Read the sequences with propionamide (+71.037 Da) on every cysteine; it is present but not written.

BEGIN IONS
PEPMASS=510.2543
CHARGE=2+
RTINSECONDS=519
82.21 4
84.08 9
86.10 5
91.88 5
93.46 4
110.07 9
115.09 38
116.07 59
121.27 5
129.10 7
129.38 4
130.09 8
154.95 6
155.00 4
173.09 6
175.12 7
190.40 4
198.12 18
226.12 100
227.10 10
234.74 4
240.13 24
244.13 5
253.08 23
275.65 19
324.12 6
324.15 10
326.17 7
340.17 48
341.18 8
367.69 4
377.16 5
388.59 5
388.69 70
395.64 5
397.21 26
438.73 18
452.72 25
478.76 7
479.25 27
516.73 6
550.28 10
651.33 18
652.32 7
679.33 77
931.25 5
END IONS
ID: RQGHAEPQP, almost certain, 99%
Modifications: none | Calculated monoisotopic mass: 1018.4944 Da | Error: -0.4 ppm | Cleavages seen: 5 of 8 | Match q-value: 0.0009 | Organism: Homo sapiens | Residues whose order the peaks leave open: R1-H4
Assignments:
mz,ion
116.07,y1
244.13,y2
341.18,y3
479.25,b4
240.13,b4++
550.28,b5
275.65,b5++
679.33,b6
340.17,b6++
388.69,b7++
452.72,b8++
226.12,y2-H2O
227.10,y2-NH3
324.15,y3-NH3
651.33,a6
110.07,imm(H)

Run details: The sample derives from Homo sapiens. Experimental condition: material: brain tissue, Brodmann area 39; extract: sarkosyl-insoluble fraction; clinical group: progressive supranuclear palsy. Digestion protease: trypsin. Instrument: Q Exactive HF; fragmentation: HCD.